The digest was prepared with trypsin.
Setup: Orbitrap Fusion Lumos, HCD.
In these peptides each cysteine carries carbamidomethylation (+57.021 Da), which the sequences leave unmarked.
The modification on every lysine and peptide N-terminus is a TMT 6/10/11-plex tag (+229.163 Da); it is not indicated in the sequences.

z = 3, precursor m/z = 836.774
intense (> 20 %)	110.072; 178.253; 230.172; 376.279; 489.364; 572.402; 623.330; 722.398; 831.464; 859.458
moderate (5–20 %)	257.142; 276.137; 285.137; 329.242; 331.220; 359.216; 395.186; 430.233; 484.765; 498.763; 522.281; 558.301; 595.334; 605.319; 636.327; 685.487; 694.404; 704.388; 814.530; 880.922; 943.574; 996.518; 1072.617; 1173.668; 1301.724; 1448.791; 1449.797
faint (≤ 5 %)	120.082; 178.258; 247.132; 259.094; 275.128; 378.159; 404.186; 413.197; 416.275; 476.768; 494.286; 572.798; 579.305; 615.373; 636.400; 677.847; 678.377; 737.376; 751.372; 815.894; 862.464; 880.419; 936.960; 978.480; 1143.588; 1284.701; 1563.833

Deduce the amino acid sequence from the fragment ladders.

For the precursor at m/z 836.774 in charge state 3+, the neutral mass is 2507.300 Da.

y series (read from the C-terminus; start 19.018, water plus a proton):
y1 376.279: +357.261 = K(+229.16)
y2 489.364: +113.085 = L/I
y3 636.400: +147.036 = M(+15.99)
Beyond the last y ion, up to the whole peptide (MH+): 1871.91 = an unresolved gap

The b ladder begins at 1.007 (a proton) and is read from the N-terminus:
b1 359.216: +358.209 = E with the terminal +229.16
b2 522.281: +163.065 = Y
b3 623.330: +101.049 = T
b4 722.398: +99.068 = V
b5 859.458: +137.060 = H
b6 996.518: +137.060 = H
b7 1143.588: +147.070 = F

Between the cleavages of b 1143.588 and y 636.400, by the precursor mass: 729.33 = an unresolved gap

Partial sequence: EYTVHHF[gap 729.33]M(ox)LK. Mass does not tell L from I, so L stands for either.

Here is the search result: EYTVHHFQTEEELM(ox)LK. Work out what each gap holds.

729.33 Da is QTEEEL, whose residues add up to 729.318.
Peptide mass: 2507.277 Da (calculated).

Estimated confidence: high, 99%
Peak labels: 110.072 [immonium H], 120.082 [immonium F], 230.172 [intact tag], 247.132 [int(HH-CO)], 257.142 [int(HF-CO)], 259.094 [int(EE)], 275.128 [int(HH)], 276.137 [int(FQ)], 285.137 [int(HF)], 331.220 [a1], 359.216 [b1], 376.279 [y1], 413.197 [int(HFQ)], 430.233 [b5^2], 489.364 [y2], 494.286 [a2], 498.763 [b6^2], 522.281 [b2], 572.402 [y3-CH4SO], 595.334 [a3], 605.319 [b3-H2O], 623.330 [b3], 636.327 [b8^2], 636.400 [y3], 677.847 [b9-H2O^2], 685.487 [y4-CH4SO], 694.404 [a4], 704.388 [b4-H2O], 722.398 [b4], 751.372 [b10^2], 814.530 [y5-CH4SO], 815.894 [b11^2], 831.464 [a5], 859.458 [b5], 880.419 [b12^2], 880.922 [b12^2 isotope], 936.960 [b13^2], 943.574 [y6-CH4SO], 996.518 [b6], 1072.617 [y7-CH4SO], 1143.588 [b7], 1173.668 [y8-CH4SO], 1301.724 [y9-CH4SO], 1448.791 [y10-CH4SO], 1449.797 [y10-CH4SO isotope]